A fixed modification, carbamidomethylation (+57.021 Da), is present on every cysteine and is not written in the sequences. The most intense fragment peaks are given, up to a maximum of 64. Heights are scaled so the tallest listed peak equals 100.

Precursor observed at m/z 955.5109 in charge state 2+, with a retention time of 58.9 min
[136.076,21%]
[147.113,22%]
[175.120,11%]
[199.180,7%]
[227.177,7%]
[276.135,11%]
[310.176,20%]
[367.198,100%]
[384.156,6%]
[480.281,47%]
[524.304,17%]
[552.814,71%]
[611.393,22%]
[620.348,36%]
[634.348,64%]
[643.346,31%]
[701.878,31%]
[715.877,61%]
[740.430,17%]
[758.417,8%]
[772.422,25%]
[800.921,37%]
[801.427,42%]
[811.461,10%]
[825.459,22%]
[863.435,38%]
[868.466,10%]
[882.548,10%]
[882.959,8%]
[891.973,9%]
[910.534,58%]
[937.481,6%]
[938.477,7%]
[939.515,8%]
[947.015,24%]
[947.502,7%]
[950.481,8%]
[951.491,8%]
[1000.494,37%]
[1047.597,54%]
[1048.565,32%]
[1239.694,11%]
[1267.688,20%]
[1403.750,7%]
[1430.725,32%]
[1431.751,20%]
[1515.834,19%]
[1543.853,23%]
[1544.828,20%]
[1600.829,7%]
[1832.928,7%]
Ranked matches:
1) LIIRDEAVHGYYIGYK, near certain
Theoretical neutral mass: 1909.0098 Da
Matched intensity: 78%
Source protein: Ribonucleoside-diphosphate reductase subunit beta (Pden_4378, A1BA98)
Position in protein: 198-213
Taxon: Paracoccus denitrificans
Explained peaks:
Imm-Y 136.076
y1 147.113
a2 199.180
b2 227.177
y2 310.176
y3 367.198
GYY internal 384.156
y4 480.281
b9(2+) 524.304
b10(2+) 552.814
b5 611.393
b11(2+) 634.348
y5 643.346
b12(2+) 715.877
b6 740.430
b13(2+) 772.422
b14(2+) 800.921
b14(2+) M+1 801.427
b7 811.461
y7 863.435
a8 882.548
b8 910.534
precursor-17(2+) 947.015
y8 1000.494
b9 1047.597
a11 1239.694
b11 1267.688
b12 1430.725
a13 1515.834
b13 1543.853
b14 1600.829

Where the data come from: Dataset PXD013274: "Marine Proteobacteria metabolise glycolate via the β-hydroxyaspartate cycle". Sample origin: Paracoccus denitrificans PD1222. Experimental condition: strain: PD1222; material: cells; time: mid-exponential phase; extract: SDS lysate, tryptic peptides (SP3). Protein digestion was performed with trypsin. Note that the instrument was Q Exactive.